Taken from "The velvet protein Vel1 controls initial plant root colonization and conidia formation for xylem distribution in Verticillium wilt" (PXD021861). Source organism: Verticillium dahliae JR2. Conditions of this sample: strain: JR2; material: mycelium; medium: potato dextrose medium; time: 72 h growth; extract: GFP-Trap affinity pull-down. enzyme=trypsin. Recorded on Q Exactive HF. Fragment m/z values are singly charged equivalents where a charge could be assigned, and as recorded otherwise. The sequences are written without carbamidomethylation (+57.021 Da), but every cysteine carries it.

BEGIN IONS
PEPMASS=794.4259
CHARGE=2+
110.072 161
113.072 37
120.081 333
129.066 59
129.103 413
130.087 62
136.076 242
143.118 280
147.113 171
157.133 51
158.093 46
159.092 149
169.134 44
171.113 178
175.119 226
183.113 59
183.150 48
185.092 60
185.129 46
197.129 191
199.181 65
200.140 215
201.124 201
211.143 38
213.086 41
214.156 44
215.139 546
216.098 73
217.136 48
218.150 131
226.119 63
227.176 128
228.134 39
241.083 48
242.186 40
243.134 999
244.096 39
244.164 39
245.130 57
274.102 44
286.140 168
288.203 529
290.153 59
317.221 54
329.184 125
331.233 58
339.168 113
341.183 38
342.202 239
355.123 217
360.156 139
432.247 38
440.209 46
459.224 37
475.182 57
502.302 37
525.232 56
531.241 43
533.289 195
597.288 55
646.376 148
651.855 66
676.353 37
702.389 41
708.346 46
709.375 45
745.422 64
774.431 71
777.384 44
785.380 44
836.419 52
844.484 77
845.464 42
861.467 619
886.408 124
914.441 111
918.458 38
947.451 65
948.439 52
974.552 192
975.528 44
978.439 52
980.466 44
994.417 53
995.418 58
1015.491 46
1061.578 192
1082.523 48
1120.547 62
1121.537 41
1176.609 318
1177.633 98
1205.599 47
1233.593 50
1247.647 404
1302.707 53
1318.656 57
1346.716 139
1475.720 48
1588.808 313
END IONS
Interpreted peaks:
175.119 → y1
288.203 → y2
502.302 → y4
745.422 → y6
844.484 → y7
1302.707 → y11
651.855 → y11^2
709.375 → y12^2
171.113 → b2
286.140 → b3
158.093 → y1-NH3
143.118 → a2
120.081 → imm F
Top candidate: AVDPFDVVKDVDIR
Probability correct: 0.98
Not ruled out: none
PTMs: none | Elemental formula: C71H114N18O23 | Cleavages seen: 7 of 13 | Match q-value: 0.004 | Protein: Vacuolar protein sorting-associated protein 1 (BJF96_g1301, A0A2J8E7X3) | Taxon: Verticillium dahliae | Order taken from the database: A1-V2, P4-V7, K9-D10, V11-D12